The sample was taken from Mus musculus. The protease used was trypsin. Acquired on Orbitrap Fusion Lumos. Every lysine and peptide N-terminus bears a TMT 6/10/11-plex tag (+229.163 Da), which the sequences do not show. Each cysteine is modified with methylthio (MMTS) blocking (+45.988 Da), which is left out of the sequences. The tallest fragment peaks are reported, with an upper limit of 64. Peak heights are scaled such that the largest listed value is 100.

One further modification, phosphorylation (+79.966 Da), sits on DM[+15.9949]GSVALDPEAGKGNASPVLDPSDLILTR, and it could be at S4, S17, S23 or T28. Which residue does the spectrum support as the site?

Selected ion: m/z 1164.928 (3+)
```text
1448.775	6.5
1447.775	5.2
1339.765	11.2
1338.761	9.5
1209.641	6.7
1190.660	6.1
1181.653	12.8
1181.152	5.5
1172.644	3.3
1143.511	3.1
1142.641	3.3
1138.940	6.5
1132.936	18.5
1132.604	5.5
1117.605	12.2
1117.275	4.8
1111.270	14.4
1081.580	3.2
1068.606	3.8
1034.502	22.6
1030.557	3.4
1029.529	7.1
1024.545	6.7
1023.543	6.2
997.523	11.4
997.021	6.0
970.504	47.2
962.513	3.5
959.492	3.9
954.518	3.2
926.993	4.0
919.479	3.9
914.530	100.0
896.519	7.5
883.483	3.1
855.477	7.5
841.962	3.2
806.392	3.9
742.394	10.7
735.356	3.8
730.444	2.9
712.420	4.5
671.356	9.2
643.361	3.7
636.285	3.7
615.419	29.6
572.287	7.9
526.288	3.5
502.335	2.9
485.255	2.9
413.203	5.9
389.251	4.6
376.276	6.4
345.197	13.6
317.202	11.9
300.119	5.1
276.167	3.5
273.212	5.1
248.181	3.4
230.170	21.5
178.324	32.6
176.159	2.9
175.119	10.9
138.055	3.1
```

Supporting ion data: y8 at 914.530, y10 at 1142.641 and y12 at 1338.761. Fit: S17, not S23. The ion evidence from y5 at 615.419, y8 at 914.530 and y12 at 1338.761 matches a modified S17 and not a modification on T28. b5 at 735.356, b6 at 806.392 and b7 at 919.479: consistent with S17, not with S4. The answer is S17, corresponding to DM[+15.9949]GSVALDPEAGKGNAS[+79.9663]PVLDPSDLILTR.

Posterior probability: 99%
Labelled peaks: 175.119: y1, 276.167: y2, 389.251: y3, 502.335: y4, 615.419: y5, 730.444: y6, 914.530: y8, 1142.641: y10, 1338.761: y12, 1081.580: y18++, 345.197: b1, 636.285: b4, 735.356: b5, 806.392: b6, 919.479: b7, 1034.502: b8, 896.519: y8-H2O, 1181.152: y21-H3PO4++, 485.255: b3-CH4SO, 572.287: b4-CH4SO, 671.356: b5-CH4SO, 742.394: b6-CH4SO, 855.477: b7-CH4SO, 970.504: b8-CH4SO, 317.202: a1, 300.119: internal DPS, 413.203: internal LDPS, 526.288: internal PSDLI, 712.420: internal PEAGK, 230.170: cleaved tag, 1181.653: y21-H3PO4++ iso1, 1339.765: y12 iso1